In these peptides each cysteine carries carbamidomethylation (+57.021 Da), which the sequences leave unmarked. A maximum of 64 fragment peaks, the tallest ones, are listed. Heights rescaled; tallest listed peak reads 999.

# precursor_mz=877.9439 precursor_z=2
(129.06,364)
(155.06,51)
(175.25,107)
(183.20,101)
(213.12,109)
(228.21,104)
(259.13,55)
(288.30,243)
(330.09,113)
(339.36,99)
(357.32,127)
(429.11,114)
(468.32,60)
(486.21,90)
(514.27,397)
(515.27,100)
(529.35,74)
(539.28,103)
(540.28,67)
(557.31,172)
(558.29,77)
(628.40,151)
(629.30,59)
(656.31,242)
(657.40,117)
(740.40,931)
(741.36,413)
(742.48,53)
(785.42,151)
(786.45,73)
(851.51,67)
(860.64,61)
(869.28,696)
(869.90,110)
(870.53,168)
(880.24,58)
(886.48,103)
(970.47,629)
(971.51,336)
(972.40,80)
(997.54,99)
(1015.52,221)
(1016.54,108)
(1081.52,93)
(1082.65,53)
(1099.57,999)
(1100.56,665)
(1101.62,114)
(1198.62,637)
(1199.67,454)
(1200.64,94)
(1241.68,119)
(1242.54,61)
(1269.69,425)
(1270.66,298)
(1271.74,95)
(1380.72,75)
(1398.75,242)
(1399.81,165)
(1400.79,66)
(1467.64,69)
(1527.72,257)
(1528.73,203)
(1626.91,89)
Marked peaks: nothing assigned
Possible peptides: no reliable match
Neutral mass: 1753.873 Da

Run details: The material is from Homo sapiens. The sample: material: cerebrospinal fluid. Proteolysis was carried out with trypsin. Fragment spectra were generated by HCD and measured on Orbitrap Fusion Lumos. Low-resolution MS/MS; allow 0.5 m/z on fragment masses.